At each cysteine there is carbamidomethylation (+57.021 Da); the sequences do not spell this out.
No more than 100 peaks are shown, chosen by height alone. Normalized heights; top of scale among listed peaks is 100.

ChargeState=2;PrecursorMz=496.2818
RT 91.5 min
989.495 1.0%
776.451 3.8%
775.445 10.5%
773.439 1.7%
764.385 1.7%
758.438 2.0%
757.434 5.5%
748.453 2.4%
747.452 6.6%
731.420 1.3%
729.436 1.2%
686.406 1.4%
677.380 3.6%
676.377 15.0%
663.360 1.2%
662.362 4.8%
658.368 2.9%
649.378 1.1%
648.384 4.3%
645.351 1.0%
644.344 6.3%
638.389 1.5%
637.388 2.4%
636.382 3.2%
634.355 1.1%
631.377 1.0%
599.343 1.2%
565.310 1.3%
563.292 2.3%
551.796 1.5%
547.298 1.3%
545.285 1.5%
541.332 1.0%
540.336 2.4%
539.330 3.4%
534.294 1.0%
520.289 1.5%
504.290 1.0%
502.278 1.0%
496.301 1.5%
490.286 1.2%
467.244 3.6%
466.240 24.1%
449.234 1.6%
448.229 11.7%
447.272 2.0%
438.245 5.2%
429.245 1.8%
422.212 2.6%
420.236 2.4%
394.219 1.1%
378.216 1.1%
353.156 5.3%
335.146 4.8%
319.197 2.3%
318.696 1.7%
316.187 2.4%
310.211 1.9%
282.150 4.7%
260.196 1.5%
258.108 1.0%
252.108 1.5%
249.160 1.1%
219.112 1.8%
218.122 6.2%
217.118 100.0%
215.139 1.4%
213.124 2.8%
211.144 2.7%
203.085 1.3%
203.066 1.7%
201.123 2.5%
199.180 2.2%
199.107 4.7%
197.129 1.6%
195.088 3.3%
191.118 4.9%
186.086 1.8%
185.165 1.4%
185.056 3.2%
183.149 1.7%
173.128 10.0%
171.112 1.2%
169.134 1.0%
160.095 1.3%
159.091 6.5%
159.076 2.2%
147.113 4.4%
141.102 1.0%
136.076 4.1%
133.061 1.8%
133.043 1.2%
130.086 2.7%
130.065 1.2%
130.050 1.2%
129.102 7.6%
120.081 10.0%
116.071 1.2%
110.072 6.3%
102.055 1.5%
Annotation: 217.118 = y2 +PT, 316.187 = y3 +V, 195.088 = b2 +HG, 252.108 = b3 +G, 353.156 = b4 +T, 466.240 = b5 +I, 563.292 = b6 +P, 282.150 = b6++, 676.377 = b7 +I, 775.445 = b8 +V, 102.055 = y1-H2O, 199.107 = y2-H2O, 335.146 = b4-H2O, 448.229 = b5-H2O, 545.285 = b6-H2O, 658.368 = b7-H2O, 757.434 = b8-H2O, 438.245 = a5, 648.384 = a7, 747.452 = a8, 159.076 = internal GT, 169.134 = internal VP-CO, 183.149 = internal IP-CO, 197.129 = internal VP, 211.144 = internal IP, 215.139 = internal TI, 310.211 = internal PIV, 110.072 = H immonium, 218.122 = y2 M+1, 449.234 = b5-H2O M+1, 467.244 = b5 M+1, 677.380 = b7 M+1, 748.453 = a8 M+1, 758.438 = b8-H2O M+1, 776.451 = b8 M+1
Candidate: HGGTIPIVPT
Probability: 99%
PTMs: none | Theoretical neutral mass: 990.5498 Da | Precursor mass error: -0.8 ppm | Measured neutral mass: 990.549 Da | Residues whose order the peaks leave open: H1-G2, P9-T10

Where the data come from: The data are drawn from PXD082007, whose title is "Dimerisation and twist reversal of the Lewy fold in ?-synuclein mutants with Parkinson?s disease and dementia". Material from Homo sapiens was analysed. Experimental condition: material: brain; extract: sarkosyl-insoluble fraction; method: label-free LC-MS/MS, Q Exactive Plus. The protease used was trypsin. Fragmentation = HCD.